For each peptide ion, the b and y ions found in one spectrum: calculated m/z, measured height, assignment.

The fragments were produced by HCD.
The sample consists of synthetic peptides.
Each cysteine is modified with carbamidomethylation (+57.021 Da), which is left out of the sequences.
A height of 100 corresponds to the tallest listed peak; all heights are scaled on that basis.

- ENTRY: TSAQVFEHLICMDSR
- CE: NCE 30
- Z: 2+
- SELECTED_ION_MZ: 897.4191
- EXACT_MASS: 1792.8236
# M/Z|relative abundance|label
175.119|15|y1
262.151|100|y2
388.183|45|b4
487.251|25|b5
508.218|15|y4
654.297|20|y10 2+
668.249|40|y5
703.831|20|y11 2+
781.333|45|y6
803.379|35|y13 2+
846.895|15|y14 2+
894.417|45|y7
900.421|25|b8
1013.505|25|b9
1031.476|75|y8
1126.589|15|b10
1160.519|55|y9
1307.587|90|y10
1406.656|25|y11

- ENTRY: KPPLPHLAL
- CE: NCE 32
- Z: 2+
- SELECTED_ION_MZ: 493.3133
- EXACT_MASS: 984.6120
# M/Z|relative abundance|label
132.102|11|y1
203.139|21|y2
226.155|29|b2
267.176|2|b5 2+
316.223|5|y3
323.208|2|b3
335.705|100|b6 2+
380.739|10|y7 2+
392.247|42|b7 2+
427.766|26|b8 2+
429.266|81|y8 2+
436.292|14|b4
453.282|9|y4
533.345|15|b5
550.335|81|y5
663.419|7|y6
670.404|52|b6
760.472|61|y7
783.488|5|b7
854.525|2|b8
857.524|63|y8

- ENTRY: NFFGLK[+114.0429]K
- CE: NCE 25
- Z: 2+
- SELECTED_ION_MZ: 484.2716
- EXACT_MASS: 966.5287
# M/Z|relative abundance|label
147.113|11|y1
262.119|32|b2
353.716|2|y5 2+
389.251|8|y2
409.187|20|b3
427.250|17|y6 2+
502.335|11|y3
559.356|73|y4
706.425|100|y5
821.430|3|b6
853.493|9|y6